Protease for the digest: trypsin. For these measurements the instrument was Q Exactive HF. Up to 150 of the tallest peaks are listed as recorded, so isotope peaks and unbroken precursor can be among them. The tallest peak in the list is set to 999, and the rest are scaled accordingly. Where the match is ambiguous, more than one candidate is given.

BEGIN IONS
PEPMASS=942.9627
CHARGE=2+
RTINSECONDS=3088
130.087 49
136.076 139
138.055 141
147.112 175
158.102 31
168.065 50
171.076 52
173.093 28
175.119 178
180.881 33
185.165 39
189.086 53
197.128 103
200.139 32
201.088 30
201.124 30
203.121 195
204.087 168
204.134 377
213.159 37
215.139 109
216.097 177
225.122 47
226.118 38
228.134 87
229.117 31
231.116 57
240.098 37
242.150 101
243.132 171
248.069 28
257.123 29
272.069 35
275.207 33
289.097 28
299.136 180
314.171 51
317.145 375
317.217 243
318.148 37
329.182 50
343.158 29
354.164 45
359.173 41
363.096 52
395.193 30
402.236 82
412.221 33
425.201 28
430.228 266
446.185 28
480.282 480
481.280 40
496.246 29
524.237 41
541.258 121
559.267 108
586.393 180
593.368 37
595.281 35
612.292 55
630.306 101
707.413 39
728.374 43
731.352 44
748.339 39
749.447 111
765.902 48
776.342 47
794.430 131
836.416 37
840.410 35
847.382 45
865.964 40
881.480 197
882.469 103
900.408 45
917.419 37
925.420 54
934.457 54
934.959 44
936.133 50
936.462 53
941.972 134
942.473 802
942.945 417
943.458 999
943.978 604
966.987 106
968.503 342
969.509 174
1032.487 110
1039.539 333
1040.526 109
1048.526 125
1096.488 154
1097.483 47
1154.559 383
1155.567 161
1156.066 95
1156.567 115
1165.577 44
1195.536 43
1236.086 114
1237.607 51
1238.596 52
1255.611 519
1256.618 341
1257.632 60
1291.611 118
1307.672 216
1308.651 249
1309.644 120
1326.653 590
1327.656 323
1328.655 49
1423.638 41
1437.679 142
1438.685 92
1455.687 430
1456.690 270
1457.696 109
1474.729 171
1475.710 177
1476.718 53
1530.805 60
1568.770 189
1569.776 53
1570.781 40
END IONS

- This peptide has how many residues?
  The peptide has 18 residues.

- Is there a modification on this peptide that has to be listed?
  Nope.

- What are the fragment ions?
  147.11 [y1+ +K], 204.13 [y2+ +G], 317.22 [y3+ +L], 480.28 [y4+ +Y], 593.37 [y5+ +I], 707.41 [y6+ +N], 794.43 [y7+ +S], 881.48 [y8+ +S], 968.50 [y9+ +S], 1039.54 [y10+ +A], 1154.56 [y11+ +D], 1255.61 [y12+ +T], 1326.65 [y13+ +A], 1455.69 [y14+ +E], 1568.77 [y15+ +L], 189.09 [b2+ +TS], 317.15 [b3+ +Q], 430.23 [b4+ +L], 559.27 [b5+ +E], 630.31 [b6+ +A], 731.35 [b7+ +T], 917.42 [b9+ +DA], 130.09 [y1-NH3+], 1237.61 [y12-H2O+], 1238.60 [y12-NH3+], 1308.65 [y13-H2O+], 1437.68 [y14-H2O+], 840.41 [y16-NH3++], 171.08 [b2-H2O+], 299.14 [b3-H2O+], 412.22 [b4-H2O+], 541.26 [b5-H2O+], 612.29 [b6-H2O+], 402.24 [a4+], 934.46 [prec-NH3++], 173.09 [internal AT], 200.14 [internal NI-CO], 201.09 [internal EA], 215.14 [internal LE-CO], 216.10 [internal SQ], 225.12 [internal LE-H2O], 228.13 [internal NI], 242.15 [internal QL], 243.13 [internal LE], 314.17 [internal LEA], 329.18 [internal SQL], 136.08 [immonium Y], 318.15 [b3+ iso1], 934.96 [prec-NH3++ iso1], 969.51 [y9+ iso1], 1155.57 [y11+ iso1], 1156.57 [y11+ iso2], 1256.62 [y12+ iso1], 1257.63 [y12+ iso2], 1309.64 [y13-H2O+ iso1], 1327.66 [y13+ iso1], 1328.66 [y13+ iso2], 1438.69 [y14-H2O+ iso1], 1456.69 [y14+ iso1], 1457.70 [y14+ iso2], 1569.78 [y15+ iso1], 1570.78 [y15+ iso2]

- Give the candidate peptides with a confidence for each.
  TSQLEATDASSSNIYLGK
Assignment confidence: confident
Also possible: nothing close

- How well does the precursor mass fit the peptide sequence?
  Calculated m/z: 942.9629; error: -0.2 ppm.

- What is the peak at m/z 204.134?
  The signal at m/z 204.134 corresponds to y2+, namely the last 2 residues (GK), charge 1+.

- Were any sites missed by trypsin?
  The peptide contains none.

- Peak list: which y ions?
  y1, y2, y3, y4, y5, y6, y7, y8, y9, y10, y11, y12, y13, y14 and y15.